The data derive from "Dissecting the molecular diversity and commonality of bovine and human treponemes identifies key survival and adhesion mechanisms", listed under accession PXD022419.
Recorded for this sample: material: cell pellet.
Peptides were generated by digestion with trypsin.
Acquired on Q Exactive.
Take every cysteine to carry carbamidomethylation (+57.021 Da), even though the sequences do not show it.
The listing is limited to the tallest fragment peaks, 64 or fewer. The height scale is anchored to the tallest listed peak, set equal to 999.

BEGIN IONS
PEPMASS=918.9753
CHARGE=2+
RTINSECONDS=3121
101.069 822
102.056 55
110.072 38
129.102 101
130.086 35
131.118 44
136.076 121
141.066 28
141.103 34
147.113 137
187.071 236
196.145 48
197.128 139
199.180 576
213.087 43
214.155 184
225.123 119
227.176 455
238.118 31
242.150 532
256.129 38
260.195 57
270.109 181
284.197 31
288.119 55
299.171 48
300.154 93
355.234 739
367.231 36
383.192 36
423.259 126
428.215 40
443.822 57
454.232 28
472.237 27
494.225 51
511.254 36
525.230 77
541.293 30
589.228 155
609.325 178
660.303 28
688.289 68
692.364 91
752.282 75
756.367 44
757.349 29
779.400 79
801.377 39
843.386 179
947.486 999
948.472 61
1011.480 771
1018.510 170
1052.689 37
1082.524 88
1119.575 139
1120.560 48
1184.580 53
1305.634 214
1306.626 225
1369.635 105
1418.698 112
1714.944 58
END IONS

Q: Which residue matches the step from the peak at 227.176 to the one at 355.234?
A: The residue matching the gap of 128.058 is glutamine (Q), residue mass 128.059.

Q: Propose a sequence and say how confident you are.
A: ILQLGETAPASM[Oxidation]GEYLK
Conf.: 99%

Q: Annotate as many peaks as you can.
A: [(102.056, "immonium E"), (129.102, "y1-H2O"), (130.086, "y1-NH3"), (136.076, "immonium Y"), (147.113, "y1"), (199.180, "a2"), (227.176, "b2"), (238.118, "PAS-H2O internal"), (256.129, "PAS internal"), (260.195, "y2"), (270.109, "GET-H2O internal"), (288.119, "GET internal"), (299.171, "QLG internal"), (300.154, "LGE internal"), (355.234, "b3"), (423.259, "y3"), (428.215, "QLGE internal"), (589.228, "PASM[Oxidation]GE internal"), (609.325, "y5"), (692.364, "y6-CH4SO"), (756.367, "y6"), (843.386, "y7"), (947.486, "y9-CH4SO"), (1011.480, "y9"), (1082.524, "y10"), (1119.575, "y11-CH4SO"), (1305.634, "y13-CH4SO"), (1306.626, "y13-CH4SO 13C"), (1369.635, "y13")]